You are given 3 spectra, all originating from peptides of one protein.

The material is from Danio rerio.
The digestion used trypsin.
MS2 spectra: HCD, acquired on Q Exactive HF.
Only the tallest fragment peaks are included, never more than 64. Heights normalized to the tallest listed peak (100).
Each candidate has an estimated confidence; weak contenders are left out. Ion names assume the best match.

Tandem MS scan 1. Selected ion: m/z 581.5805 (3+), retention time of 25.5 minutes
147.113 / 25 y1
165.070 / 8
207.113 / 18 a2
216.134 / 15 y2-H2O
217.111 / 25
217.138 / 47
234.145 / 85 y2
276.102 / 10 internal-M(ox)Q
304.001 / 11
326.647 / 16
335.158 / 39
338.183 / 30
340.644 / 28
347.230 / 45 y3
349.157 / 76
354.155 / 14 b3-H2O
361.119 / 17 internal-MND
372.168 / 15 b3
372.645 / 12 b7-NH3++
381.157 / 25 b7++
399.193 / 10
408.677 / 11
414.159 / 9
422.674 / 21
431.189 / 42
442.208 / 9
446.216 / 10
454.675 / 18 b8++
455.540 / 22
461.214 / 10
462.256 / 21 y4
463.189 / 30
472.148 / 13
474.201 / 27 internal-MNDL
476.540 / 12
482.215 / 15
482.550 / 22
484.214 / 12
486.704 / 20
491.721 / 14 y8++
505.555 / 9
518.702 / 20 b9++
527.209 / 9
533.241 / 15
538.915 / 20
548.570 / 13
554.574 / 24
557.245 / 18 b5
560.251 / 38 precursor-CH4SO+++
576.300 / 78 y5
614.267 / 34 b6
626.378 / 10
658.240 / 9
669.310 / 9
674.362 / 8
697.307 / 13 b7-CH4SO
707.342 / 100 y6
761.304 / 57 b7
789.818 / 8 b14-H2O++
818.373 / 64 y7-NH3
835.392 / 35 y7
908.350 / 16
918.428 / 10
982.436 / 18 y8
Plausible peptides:
1) FSHGQGM(ox)M(ox)QMNDLSK (confident)

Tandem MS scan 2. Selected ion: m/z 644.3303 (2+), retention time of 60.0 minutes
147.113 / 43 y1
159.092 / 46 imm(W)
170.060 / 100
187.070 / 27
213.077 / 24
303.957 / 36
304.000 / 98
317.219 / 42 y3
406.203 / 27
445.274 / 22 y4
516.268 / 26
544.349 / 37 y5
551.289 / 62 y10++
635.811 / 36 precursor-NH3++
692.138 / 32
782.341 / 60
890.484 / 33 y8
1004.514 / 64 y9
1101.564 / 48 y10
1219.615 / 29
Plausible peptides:
1) WPNTNMVQAVK (confident)

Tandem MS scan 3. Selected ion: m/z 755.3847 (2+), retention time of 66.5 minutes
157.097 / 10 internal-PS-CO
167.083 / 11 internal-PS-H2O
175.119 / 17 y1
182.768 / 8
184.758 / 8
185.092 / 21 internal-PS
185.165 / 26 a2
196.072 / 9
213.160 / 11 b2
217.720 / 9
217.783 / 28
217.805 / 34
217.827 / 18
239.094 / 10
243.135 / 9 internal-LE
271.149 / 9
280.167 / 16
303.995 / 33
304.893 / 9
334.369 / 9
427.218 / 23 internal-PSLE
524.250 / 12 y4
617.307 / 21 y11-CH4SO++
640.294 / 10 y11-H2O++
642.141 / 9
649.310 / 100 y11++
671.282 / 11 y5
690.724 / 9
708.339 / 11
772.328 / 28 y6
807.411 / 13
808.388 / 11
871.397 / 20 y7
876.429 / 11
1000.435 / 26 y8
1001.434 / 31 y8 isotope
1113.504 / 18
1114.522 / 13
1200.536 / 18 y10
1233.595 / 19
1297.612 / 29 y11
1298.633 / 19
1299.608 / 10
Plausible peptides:
1) VLPSLEVTM(ox)GYER (confident)

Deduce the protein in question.
ES1 protein, mitochondrial (es1, Q90257).

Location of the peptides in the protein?
FSHGQGMMQMNDLSK (105-119), VLPSLEVTMGYER (183-195), WPNTNMVQAVK (204-214).

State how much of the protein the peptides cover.
39/270 residues (14%).